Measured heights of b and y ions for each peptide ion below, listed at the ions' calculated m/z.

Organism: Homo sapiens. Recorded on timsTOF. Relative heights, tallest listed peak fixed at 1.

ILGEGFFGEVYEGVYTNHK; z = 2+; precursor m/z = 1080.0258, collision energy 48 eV
227.175=0.507 b2; 470.261=0.457 b5; 499.262=0.543 y4; 617.329=0.362 b6; 662.326=0.652 y5;
761.394=0.413 y6; 764.398=0.449 b7; 818.416=0.638 y7; 821.419=0.515 b8; 947.458=0.210 y8;
950.462=1.000 b9; 1049.530=0.529 b10; 1110.521=0.355 y9; 1338.632=0.565 y11; 1341.636=0.377 b12;
1395.654=0.254 y12; 1398.658=0.203 b13; 1497.726=0.174 b14; 1542.722=0.225 y13

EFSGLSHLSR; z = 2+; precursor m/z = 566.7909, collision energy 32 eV
262.151=0.471 y2; 277.118=0.535 b2; 364.150=0.184 b3; 375.235=0.299 y3; 421.172=0.311 b4;
512.294=0.314 y4; 599.326=1.000 y5; 712.410=0.299 y6; 758.347=0.290 b7; 769.432=0.831 y7;
856.464=0.752 y8; 871.431=0.193 b8; 958.463=0.091 b9; 1003.532=0.112 y9

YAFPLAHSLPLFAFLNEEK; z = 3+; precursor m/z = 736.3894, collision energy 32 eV
235.108=0.390 b2; 382.176=0.941 b3; 405.198=0.463 y3; 444.224=0.382 b8^2; 499.253=0.765 y8^2;
500.766=0.721 b9^2; 519.241=0.206 y4; 549.293=1.000 b10^2; 604.322=0.706 y10^2; 605.835=0.728 b11^2;
632.325=0.676 y5; 660.864=0.493 y11^2; 663.350=0.213 b6; 679.369=0.787 b12^2; 772.909=0.684 y13^2;
779.393=0.654 y6; 850.430=0.346 y7; 887.441=0.213 b8; 913.496=0.228 y16^2; 966.506=0.338 b17^2;
987.030=0.507 y17^2; 997.499=0.581 y8; 1000.525=0.382 b9; 1022.549=0.721 y18^2; 1031.028=0.419 b18^2;
1207.636=0.757 y10; 1210.662=0.316 b11; 1407.752=0.404 y12

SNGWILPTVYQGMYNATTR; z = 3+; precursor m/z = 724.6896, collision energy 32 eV
377.214=0.650 y3; 445.183=0.596 b4; 448.251=0.340 y4; 521.243=1.000 y9^2; 558.267=0.547 b5;
562.294=0.276 y5; 671.351=0.246 b6; 725.358=0.502 y6; 751.359=0.374 y13^2; 807.901=0.483 y14^2;
856.398=0.310 y7; 913.420=0.236 y8; 968.520=0.207 b9; 1131.583=0.232 b10; 1204.542=0.296 y10

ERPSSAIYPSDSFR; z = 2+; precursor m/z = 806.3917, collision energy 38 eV
286.151=0.558 b2; 409.219=1.000 y3; 470.236=0.749 b4; 557.268=0.435 b5; 611.278=0.483 y5;
708.331=0.395 y6; 741.389=0.395 b7; 904.452=0.252 b8; 984.479=0.456 y8; 1142.548=0.742 y10;
1203.564=0.361 b11

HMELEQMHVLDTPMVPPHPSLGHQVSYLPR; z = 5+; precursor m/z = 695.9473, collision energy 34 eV
269.107=0.243 b2; 272.172=0.306 y2; 385.256=0.331 y3; 398.149=0.532 b3; 500.272=0.401 y8^2;
511.233=0.345 b4; 518.721=0.310 b8^2; 528.783=0.363 y9^2; 548.319=0.398 y4; 568.255=0.405 b9^2;
585.325=0.479 y10^2; 624.797=0.416 b10^2; 628.841=0.384 y11^2; 635.351=0.338 y5; 640.276=0.180 b5;
677.367=0.253 y12^2; 682.310=0.440 b11^2; 732.834=0.507 b12^2; 734.420=0.729 y6; 745.897=0.468 y13^2;
768.334=0.102 b6; 781.361=0.313 b13^2; 794.423=0.440 y14^2; 842.950=0.507 y15^2; 846.881=0.183 b14^2;
862.478=0.327 y7; 892.484=0.197 y16^2; 896.415=1.000 b15^2; 899.375=0.292 b7; 958.004=0.218 y17^2;
1006.530=0.130 y18^2; 1036.434=0.176 b8; 1056.558=0.169 y9; 1114.568=0.197 y20^2; 1135.502=0.123 b9;
1239.092=0.363 b22^2; 1248.586=0.194 b10; 1353.727=0.148 y12; 1354.694=0.109 y24^2; 1464.661=0.113 b12

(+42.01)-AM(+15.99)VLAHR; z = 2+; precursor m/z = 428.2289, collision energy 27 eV
261.090=0.179 b2; 312.178=1.000 y2; 544.280=0.304 b5; 595.367=0.985 y5; 681.339=0.206 b6;
742.403=0.263 y6

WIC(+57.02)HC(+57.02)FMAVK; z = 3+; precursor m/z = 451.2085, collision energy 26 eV
246.181=0.402 y2; 446.712=0.297 y7^2; 448.259=1.000 y4; 452.683=0.483 b6^2; 460.201=0.325 b3;
526.727=0.268 y8^2; 583.269=0.713 y9^2; 595.327=0.321 y5; 597.260=0.435 b4; 603.256=0.564 b9^2;
755.358=0.278 y6; 892.417=0.875 y7; 904.359=0.292 b6; 1052.447=0.268 y8

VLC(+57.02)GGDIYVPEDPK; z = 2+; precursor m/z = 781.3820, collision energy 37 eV
213.160=0.208 b2; 244.166=0.205 y2; 359.193=0.139 y3; 373.190=0.319 b3; 430.212=0.191 b4;
487.233=0.089 b5; 488.235=0.201 y4; 585.288=1.000 y5; 602.260=0.166 b6; 684.356=0.438 y6;
715.344=0.210 b7; 847.420=0.234 y7; 878.408=0.091 b8; 960.504=0.160 y8; 977.476=0.364 b9;
1074.529=0.127 b10; 1075.531=0.234 y9; 1132.552=0.214 y10; 1189.573=0.166 y11; 1203.571=0.064 b11;
1318.598=0.096 b12; 1349.604=0.096 y12